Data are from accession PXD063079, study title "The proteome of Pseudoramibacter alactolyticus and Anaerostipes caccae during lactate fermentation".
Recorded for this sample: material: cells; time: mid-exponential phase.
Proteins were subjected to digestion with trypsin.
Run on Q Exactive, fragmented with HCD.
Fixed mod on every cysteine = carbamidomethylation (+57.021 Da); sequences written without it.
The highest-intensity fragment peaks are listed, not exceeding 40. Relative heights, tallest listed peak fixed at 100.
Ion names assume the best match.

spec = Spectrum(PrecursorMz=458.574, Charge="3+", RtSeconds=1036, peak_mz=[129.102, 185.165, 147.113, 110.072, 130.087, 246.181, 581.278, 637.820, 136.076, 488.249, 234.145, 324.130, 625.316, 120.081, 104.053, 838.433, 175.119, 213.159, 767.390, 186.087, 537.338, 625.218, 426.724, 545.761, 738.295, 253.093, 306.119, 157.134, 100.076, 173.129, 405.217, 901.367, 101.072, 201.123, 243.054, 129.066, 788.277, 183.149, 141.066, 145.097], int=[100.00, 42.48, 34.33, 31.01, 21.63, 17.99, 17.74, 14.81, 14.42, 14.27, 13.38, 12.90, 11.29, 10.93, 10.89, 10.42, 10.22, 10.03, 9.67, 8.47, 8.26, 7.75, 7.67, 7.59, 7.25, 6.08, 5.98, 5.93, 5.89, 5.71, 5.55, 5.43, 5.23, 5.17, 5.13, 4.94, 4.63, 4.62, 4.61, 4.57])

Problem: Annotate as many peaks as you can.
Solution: 147.113 y1, 246.181 y2, 537.338 y4, 767.390 y6, 838.433 y7, 488.249 y8++, 545.761 y9++, 581.278 y10++, 637.820 y11++, 213.159 b2, 129.102 y1-H2O, 130.087 y1-NH3, 185.165 a2, 253.093 internal DH, 324.130 internal ADH, 110.072 H immonium, 136.076 Y immonium

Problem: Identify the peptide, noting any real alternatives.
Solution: VLADHADDYKVK
Match probability: 99%
Next best: none in contention